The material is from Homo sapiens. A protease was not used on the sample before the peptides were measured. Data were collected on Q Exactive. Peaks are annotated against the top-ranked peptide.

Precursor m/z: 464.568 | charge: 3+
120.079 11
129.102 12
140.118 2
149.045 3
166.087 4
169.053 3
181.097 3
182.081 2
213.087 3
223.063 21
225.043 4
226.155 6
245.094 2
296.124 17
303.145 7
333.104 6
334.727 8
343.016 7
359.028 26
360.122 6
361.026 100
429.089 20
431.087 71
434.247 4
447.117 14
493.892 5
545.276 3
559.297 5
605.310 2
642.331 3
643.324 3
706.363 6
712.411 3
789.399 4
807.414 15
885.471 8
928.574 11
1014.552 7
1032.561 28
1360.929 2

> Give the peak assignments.
- y(1), 166.087
- y(2), 303.145
- y(4), 559.297
- y(5), 706.363
- y(6), 807.414
- y(8), 1032.561
- b(2), 245.094
- b(3), 360.122
- b(9)++, 545.276
- y(6)-H2O, 789.399
- y(8)-H2O, 1014.552
- b(2)-CH4SO, 181.097
- b(3)-CH4SO, 296.124
- immonium F, 120.079

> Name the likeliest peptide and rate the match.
{"M[+15.9949]PDPKTFKQHF": "very high"}

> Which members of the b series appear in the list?
b2, b3 and b9.

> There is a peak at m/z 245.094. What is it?
Ion: b(2). m/z: 245.094. Corresponds to the first 2 residues (MP), charge 1+.

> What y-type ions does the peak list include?
y1, y2, y4, y5, y6 and y8.

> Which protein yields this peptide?
Zinc finger protein 706 (ZNF706, Q9Y5V0), residues 48 to 58.